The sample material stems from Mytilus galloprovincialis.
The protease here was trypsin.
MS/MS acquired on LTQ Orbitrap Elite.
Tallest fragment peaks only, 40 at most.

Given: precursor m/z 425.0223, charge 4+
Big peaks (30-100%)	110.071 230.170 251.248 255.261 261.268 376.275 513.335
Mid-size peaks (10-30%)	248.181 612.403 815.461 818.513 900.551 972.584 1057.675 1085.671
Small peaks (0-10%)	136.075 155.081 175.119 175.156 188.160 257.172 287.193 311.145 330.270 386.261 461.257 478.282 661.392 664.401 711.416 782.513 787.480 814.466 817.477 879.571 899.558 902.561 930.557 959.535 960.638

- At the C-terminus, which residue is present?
  K, lysine.

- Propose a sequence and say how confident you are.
  [TMT6plex]-GSSK[TMT6plex]PGIVHK[TMT6plex], very high, 99%

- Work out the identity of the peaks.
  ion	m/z
immonium H	110.071
internal PG	155.081
tag ion	230.170
y2++	257.172
b1	287.193
y1	376.275
b3	461.257
b6-NH3++	478.282
y2	513.335
y3	612.403
b9++	661.392
y5	782.513
b4	818.513
y6	879.571
b6	972.584
a7	1057.675
b7	1085.671

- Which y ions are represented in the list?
  y1, y2, y3, y5 and y6.

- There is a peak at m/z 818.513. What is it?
  m/z: 818.513 | Ion: b4 | Description: the first 4 residues (GSSK), charge 1+